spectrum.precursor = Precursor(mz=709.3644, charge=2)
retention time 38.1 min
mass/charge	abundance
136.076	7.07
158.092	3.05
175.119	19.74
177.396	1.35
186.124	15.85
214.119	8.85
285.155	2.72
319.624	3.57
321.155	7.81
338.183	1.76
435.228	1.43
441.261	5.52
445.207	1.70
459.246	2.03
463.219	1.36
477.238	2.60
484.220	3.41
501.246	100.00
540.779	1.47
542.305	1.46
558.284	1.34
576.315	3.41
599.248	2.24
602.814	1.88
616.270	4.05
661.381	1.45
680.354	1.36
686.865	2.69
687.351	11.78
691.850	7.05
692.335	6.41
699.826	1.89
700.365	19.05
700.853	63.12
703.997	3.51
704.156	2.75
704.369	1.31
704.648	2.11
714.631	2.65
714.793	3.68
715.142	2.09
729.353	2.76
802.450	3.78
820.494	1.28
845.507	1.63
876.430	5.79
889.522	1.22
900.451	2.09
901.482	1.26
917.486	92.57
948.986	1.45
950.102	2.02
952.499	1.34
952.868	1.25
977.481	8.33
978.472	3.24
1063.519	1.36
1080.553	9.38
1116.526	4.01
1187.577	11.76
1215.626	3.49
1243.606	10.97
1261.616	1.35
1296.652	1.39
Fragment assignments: 175.119 y1, 338.183 y2, 501.246 y3, 616.270 y4, 729.353 y5, 876.430 y6, 977.481 y7, 602.814 y9++, 214.119 b2, 285.155 b3, 441.261 b4, 542.305 b5, 802.450 b7, 917.486 b8, 459.246 b8++, 1080.553 b9, 540.779 b9++, 1243.606 b10, 158.092 y1-NH3, 321.155 y2-NH3, 484.220 y3-NH3, 599.248 y4-NH3, 1116.526 y8-NH3, 558.284 y8-H2O++, 1187.577 y9-NH3, 900.451 b8-NH3, 1063.519 b9-NH3, 186.124 a2, 700.365 precursor-H2O++, 700.853 precursor-NH3++, 477.238 int. TFLD, 136.076 Imm-Y
Plausible peptides:
  NVARTFLDYYR: confident, 99%
Monoisotopic mass: 1416.7150 Da; Matched intensity: 84%; Cleavages seen: 9 of 10; Measured neutral mass: 1416.714 Da; Order not shown by the fragments: N1-V2

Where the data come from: Dissociation method: HCD. No biological sample was used; the peptides were synthesised.